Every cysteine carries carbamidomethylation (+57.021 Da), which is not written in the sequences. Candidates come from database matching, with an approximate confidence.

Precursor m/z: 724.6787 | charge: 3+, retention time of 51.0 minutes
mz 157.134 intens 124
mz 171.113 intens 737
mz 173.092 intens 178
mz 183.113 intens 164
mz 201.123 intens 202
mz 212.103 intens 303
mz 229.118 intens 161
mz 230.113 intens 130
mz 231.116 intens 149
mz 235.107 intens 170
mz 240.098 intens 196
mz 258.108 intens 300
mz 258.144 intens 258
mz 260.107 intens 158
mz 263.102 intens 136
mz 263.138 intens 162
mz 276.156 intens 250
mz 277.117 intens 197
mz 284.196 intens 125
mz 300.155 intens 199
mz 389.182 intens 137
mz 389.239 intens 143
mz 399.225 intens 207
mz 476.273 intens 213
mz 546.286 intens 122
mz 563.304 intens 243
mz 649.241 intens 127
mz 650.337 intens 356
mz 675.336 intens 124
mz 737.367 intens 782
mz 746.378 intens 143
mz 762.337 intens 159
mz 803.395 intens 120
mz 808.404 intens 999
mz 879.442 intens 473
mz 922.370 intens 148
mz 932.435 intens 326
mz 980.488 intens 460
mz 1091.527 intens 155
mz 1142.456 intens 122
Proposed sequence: VALDFEQEMAMVASSSSLEK (0.99)
Mods: none | Precursor error: +0.8 ppm | Intensity explained: 72% | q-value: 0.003 | Precursor neutral mass: 2171.014 Da | Termini: one end was not made by the enzyme
Matched peaks: 171.113 -> b2, 183.113 -> int SL-H2O, 201.123 -> int SL, 229.118 -> int LD, 230.113 -> int EQ-CO, 231.116 -> int MV, 235.107 -> int DF-CO, 240.098 -> int EQ-H2O, 258.108 -> int EQ, 258.144 -> y2-H2O, 263.102 -> int DF, 276.156 -> y2, 277.117 -> int FE, 284.196 -> b3, 300.155 -> int ALD, 389.182 -> int MVAS, 389.239 -> y3, 399.225 -> b4, 476.273 -> y4, 546.286 -> b5, 563.304 -> y5, 650.337 -> y6, 675.336 -> b6, 737.367 -> y7, 803.395 -> b7, 808.404 -> y8, 932.435 -> b8

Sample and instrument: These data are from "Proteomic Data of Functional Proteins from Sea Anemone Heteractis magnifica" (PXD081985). Sample details: organism: Heteractis magnifica; material: tentacle tissue. Digested with trypsin. Fragmentation by HCD; spectra measured on Q Exactive.